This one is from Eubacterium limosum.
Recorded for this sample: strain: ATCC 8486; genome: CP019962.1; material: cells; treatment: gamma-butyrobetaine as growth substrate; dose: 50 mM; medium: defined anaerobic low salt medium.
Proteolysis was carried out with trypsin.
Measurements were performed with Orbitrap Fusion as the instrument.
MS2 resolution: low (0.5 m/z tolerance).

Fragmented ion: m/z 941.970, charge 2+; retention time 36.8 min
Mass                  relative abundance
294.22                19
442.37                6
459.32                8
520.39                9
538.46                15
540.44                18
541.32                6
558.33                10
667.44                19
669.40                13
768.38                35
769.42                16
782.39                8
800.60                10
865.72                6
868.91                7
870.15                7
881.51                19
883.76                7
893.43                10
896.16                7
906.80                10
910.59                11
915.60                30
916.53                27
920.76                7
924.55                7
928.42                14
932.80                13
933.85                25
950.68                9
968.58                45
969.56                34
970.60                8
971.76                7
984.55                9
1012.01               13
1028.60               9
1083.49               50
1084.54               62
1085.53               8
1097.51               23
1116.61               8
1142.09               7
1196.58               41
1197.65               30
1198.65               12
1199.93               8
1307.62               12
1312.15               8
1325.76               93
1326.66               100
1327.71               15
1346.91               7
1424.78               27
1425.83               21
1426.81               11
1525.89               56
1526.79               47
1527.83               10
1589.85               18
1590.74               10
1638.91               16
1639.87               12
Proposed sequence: FPITVELDSLTEEDFK [99%]
Mods: none; Calculated monoisotopic mass: 1881.9248 Da; Intensity explained: 61%; Backbone bonds with an ion: 12 of 15; Observed mass: 1881.925 Da; Order not shown by the fragments: F1-P2, E13-D14, F15-K16
Peak identities:
y2	294.22
b4-NH3	442.37
b4	459.32
y4-H2O	520.39
y4	538.46
b5-H2O	540.44
b5-H2O 13C	541.32
b5	558.33
y5	667.44
b6-H2O	669.40
y6	768.38
y6 13C	769.42
b7-H2O	782.39
b7	800.60
y7	881.51
b8	915.60
y8	968.58
y8 13C	969.56
b9-H2O	984.55
y9	1083.49
y10	1196.58
y10 13C	1197.65
y11-H2O	1307.62
y11	1325.76
y12	1424.78
y12 13C	1425.83
y13	1525.89
y13 13C	1526.79
b14	1589.85
b14 13C	1590.74
y14	1638.91
y14 13C	1639.87